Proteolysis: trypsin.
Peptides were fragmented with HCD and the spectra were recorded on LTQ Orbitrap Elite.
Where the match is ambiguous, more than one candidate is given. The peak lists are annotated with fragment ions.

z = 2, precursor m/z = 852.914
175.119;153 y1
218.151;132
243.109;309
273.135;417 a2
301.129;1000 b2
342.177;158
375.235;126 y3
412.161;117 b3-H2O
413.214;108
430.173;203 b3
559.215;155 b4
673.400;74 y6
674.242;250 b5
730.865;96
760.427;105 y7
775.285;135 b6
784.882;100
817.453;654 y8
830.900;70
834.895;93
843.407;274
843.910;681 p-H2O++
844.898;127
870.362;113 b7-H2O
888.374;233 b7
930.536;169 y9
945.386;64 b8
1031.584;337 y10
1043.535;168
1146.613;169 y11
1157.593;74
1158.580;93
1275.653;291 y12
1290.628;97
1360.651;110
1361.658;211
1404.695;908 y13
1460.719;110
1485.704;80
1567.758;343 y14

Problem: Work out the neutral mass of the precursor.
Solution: Taking the proton mass 1.00728 off the m/z and then multiplying by 2 gives 1703.813 Da.

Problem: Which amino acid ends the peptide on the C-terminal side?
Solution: Arginine (R)

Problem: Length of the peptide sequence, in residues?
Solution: It contains 15 residues.

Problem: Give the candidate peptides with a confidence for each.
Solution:
* HYEEDTIGSNALTVR	99%

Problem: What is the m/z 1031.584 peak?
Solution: The signal at m/z 1031.584 is annotated y10: the last 10 residues (TIGSNALTVR), charge 1+.